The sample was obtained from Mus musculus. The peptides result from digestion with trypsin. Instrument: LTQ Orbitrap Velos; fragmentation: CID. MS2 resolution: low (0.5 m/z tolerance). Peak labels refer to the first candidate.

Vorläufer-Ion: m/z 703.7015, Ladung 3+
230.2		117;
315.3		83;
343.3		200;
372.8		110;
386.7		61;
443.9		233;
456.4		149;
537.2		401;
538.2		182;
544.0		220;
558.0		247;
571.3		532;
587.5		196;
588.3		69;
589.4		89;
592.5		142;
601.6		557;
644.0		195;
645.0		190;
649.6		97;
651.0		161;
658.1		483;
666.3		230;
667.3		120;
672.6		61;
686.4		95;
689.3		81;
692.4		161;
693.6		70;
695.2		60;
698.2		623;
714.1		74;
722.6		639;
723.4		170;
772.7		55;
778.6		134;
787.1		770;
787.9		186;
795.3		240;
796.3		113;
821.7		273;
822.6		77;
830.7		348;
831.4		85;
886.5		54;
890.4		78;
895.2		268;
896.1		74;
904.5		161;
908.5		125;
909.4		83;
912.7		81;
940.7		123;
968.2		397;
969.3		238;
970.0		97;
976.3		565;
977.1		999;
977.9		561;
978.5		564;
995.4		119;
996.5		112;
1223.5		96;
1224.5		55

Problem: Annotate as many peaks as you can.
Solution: 537.2 y4, 666.3 y5 +E, 795.3 y6 +E, 908.5 y7 +I, 995.4 y8 +S, 1223.5 y9 +C(+125.05), 587.5 b1 +(+229.16)-K(+229.16), 772.7 b3 +NA, 386.7 b3++, 886.5 b4 +N, 443.9 b4++, 558.0 b5++ +C(+125.05), 601.6 b6++ +S, 658.1 b7++ +I, 722.6 b8++ +E, 787.1 b9++ +E, 830.7 b10++ +S, 968.2 b12++ +FQ, 890.4 y7-H2O, 592.5 b6-H2O++, 821.7 b10-H2O++, 895.2 b11-H2O++, 538.2 y4 isotope, 588.3 b1 isotope, 667.3 y5 isotope, 796.3 y6 isotope, 909.4 y7 isotope, 1224.5 y9 isotope

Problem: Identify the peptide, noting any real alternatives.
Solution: (+229.16)-K(+229.16)NANC(+125.05)SIEESFQR (99%)

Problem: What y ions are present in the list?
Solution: y4, y5, y6, y7, y8 and y9.

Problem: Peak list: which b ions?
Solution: b1, b3, b4, b5, b6, b7, b8, b9, b10 and b12.

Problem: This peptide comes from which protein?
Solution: Hydroxymethylglutaryl-CoA lyase, mitochondrial (Hmgcl, P38060), residues 137 to 149.

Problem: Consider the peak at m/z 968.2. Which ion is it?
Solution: Ion: b12++. m/z: 968.2. Corresponds to the first 12 residues (KNANCSIEESFQ), charge 2+.